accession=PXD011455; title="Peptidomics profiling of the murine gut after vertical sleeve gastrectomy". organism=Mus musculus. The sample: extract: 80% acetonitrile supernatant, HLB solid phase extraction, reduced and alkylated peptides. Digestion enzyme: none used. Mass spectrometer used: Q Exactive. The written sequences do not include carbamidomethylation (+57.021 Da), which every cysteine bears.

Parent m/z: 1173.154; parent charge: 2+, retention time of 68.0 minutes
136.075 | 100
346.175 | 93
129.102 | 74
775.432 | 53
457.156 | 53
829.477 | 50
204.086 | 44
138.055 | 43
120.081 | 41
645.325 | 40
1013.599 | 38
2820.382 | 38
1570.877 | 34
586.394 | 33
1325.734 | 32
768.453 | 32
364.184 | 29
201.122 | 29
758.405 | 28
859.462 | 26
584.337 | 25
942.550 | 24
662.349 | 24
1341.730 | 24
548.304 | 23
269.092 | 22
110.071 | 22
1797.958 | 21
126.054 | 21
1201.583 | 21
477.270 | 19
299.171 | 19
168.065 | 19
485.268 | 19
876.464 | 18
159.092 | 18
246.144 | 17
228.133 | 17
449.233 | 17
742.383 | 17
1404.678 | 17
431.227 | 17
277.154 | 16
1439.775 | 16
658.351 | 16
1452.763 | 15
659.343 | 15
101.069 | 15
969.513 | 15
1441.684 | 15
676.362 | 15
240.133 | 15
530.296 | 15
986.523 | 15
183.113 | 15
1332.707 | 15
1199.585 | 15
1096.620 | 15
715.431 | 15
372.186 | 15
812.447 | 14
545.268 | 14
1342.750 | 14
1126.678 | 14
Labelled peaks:
* 136.075 = imm. Y
* 346.175 = b3-H2O
* 775.432 = b7
* 829.477 = y7
* 645.325 = b6-NH3
* 1013.599 = y9
* 1570.877 = y14
* 586.394 = y5
* 364.184 = b3
* 201.122 = b2
* 758.405 = b7-NH3
* 859.462 = b8-NH3
* 942.550 = y8
* 662.349 = b6
* 548.304 = b5
* 477.270 = b4
* 299.171 = int LAN
* 485.268 = int LNEK
* 246.144 = y2
* 228.133 = y2-H2O
* 277.154 = int YL
* 101.069 = imm. Q
* 530.296 = b5-H2O
* 986.523 = b9-H2O
* 183.113 = b2-H2O
* 1332.707 = b12
* 715.431 = y6
* 372.186 = int NEK
* 812.447 = y7-NH3
* 1126.678 = y10
Shortlist:
  VTYLANLTQSQIALNEKLVNL: very strong, 99%
Modifications: none
Matched intensity: 52%
Cleavages seen: 13 of 20
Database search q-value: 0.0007
Measured neutral mass: 2344.293 Da
Residues whose order the peaks leave open: V1-T2, T8-Q11, K17-V19, N20-L21